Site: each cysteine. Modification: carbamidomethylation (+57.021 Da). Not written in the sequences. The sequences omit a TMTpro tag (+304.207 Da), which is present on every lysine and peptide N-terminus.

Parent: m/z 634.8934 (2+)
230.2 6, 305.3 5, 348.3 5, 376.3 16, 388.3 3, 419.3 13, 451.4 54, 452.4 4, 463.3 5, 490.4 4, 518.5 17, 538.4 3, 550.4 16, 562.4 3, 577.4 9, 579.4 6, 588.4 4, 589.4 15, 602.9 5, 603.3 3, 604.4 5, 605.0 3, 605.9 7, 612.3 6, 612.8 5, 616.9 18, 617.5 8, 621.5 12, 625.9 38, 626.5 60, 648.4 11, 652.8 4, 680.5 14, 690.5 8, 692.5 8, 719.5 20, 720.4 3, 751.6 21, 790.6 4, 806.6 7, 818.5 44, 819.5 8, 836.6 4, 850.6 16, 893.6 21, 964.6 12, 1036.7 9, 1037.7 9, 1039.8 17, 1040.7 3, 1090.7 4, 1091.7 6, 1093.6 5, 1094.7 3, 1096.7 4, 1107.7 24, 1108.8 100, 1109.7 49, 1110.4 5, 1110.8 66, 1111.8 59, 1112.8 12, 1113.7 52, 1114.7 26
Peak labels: {"a1": 348.3, "b1": 376.3, "y1": 451.4, "y1 13C": 452.4, "b2": 463.3, "y2": 550.4, "b3": 577.4, "y3-NH3": 604.4, "y3": 621.5, "parent-H2O^2": 625.9, "b4": 648.4, "y4": 692.5, "b5": 719.5, "b5 13C": 720.4, "a6": 790.6, "y5": 806.6, "b6": 818.5, "b6 13C": 819.5, "y6": 893.6}
First choice: ASNAAVK - 0.99
Modifications: only the fixed ones; Molecular formula: C43[13C]14H99N11[15N]4O16; Theoretical neutral mass: 1267.7745 Da; Precursor error: -1.8 ppm; Explained intensity: 28%; Backbone bonds with an ion: 6 of 6; Stretches of unproven order: none

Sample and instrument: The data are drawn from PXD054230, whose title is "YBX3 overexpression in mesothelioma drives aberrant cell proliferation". Species: Homo sapiens. Experimental condition: material: cultured cells; extract: OOPS interface (RNA-bound proteins); mixed conditions: mesothelioma patient-derived cell lines 7T, 8T, 13T and healthy primary control cells. Enzyme used for proteolysis: trypsin. Instrument: Orbitrap Fusion Lumos, CID. Fragment m/z values are accurate only to about 0.5.